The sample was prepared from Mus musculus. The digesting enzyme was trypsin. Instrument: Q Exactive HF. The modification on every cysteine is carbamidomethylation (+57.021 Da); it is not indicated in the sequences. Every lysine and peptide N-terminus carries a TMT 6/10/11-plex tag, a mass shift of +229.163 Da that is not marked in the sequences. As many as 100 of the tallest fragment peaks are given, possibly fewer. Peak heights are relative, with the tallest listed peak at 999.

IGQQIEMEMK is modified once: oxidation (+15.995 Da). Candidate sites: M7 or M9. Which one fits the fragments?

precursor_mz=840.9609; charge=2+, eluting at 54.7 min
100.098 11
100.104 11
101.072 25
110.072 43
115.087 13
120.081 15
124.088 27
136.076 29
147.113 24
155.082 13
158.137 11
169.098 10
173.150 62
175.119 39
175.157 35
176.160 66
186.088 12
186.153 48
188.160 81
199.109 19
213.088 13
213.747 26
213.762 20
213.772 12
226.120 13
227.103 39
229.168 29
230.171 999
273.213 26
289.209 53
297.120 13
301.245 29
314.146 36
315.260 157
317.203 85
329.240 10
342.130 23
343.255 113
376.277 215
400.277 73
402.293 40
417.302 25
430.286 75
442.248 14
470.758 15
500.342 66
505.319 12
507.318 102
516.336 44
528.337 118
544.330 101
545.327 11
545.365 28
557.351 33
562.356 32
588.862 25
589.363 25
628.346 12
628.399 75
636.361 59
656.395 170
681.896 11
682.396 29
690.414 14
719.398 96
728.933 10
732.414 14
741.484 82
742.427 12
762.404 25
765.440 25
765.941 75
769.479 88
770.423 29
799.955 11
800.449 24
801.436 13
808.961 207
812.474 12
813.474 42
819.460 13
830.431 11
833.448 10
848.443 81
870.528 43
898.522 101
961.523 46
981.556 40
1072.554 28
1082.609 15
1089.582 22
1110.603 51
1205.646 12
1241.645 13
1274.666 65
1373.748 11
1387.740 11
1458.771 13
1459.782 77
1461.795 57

So it is M7: IGQQIEM[Oxidation]EMK. Ion evidence (y2 at 507.318 and y3 at 636.361) fits M7, not M9.

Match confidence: almost certain, 99%
Assigned peaks:
m/z 101.07: immonium Q
m/z 230.17: whole tag
m/z 314.15: GQQ internal
m/z 315.26: a1
m/z 343.26: b1
m/z 376.28: y1
m/z 400.28: b2
m/z 500.34: a3
m/z 507.32: y2
m/z 528.34: b3
m/z 628.40: a4
m/z 636.36: y3
m/z 656.40: b4
m/z 719.40: y4-64
m/z 741.48: a5
m/z 769.48: b5
m/z 808.96: p-64^2
m/z 848.44: y5-64
m/z 870.53: a6
m/z 898.52: b6
m/z 961.52: y6-64
m/z 981.56: b7-64
m/z 1089.58: y7-64
m/z 1110.60: b8-64
m/z 1241.65: b9-64
m/z 1274.67: y9-64